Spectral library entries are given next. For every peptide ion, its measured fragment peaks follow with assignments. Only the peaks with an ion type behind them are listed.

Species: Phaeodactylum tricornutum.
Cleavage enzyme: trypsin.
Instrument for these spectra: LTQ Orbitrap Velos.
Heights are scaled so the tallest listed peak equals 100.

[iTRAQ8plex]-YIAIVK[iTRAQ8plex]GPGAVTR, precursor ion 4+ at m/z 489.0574
136.076/11 (Y immonium)
157.134/5 (internal-IA-CO)
175.119/8 (y1)
185.129/5 (internal-IA)
300.677/27 (y6++)
305.210/33 (tag ion)
329.187/9 (y7++)
440.278/6 (a1)
446.275/4 (y4)
468.274/58 (b1)
484.555/7 (precursor-H2O++++)
503.294/13 (y5)
545.336/100 (y8++)
581.358/40 (b2)
594.870/56 (y9++)
600.346/47 (y6)
645.457/5 (internal-IVK[iTRAQ8plex])
648.930/9 (b6++)
651.413/35 (y10++)
652.395/93 (b3)
657.367/72 (y7)
677.441/9 (b7++)
686.931/34 (y11++)
765.477/37 (b4)
Match probability: 0.99